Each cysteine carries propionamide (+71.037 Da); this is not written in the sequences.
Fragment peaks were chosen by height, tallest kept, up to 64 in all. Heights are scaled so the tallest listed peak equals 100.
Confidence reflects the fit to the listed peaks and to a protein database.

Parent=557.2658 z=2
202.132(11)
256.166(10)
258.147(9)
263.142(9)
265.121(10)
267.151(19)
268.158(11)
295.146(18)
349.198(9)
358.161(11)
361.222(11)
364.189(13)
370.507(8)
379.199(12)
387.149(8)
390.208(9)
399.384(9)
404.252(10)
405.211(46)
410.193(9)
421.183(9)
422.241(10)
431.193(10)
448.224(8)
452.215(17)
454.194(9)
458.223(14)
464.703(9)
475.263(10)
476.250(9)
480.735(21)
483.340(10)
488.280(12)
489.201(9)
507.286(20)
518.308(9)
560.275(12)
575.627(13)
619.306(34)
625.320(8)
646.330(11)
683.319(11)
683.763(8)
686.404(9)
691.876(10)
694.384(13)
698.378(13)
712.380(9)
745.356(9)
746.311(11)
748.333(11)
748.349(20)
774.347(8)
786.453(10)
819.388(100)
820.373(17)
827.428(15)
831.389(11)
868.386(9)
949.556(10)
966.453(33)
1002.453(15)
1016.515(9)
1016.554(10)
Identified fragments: a2 (267.15); b2 (295.15); y4 (405.21); y8++ (410.19); y6 (619.31); b7-H2O (748.33); y7 (748.35); y8 (819.39); y9 (966.45)
ID: FFAEDVGSNK - 0.99
Chemical formula: C50H72N12O17 | Error: +2.9 ppm | Bond coverage: 5 of 9 | Source protein: Amyloid-beta precursor protein (APP, P05067)

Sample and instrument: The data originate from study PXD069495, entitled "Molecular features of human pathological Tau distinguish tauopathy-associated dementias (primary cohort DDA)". Species sampled: Homo sapiens. Sample details: material: cerebral cortex; clinical group: chronic traumatic encephalopathy; extract: sarkosyl-insoluble fraction. Digest: trypsin. Spectra from timsTOF Pro.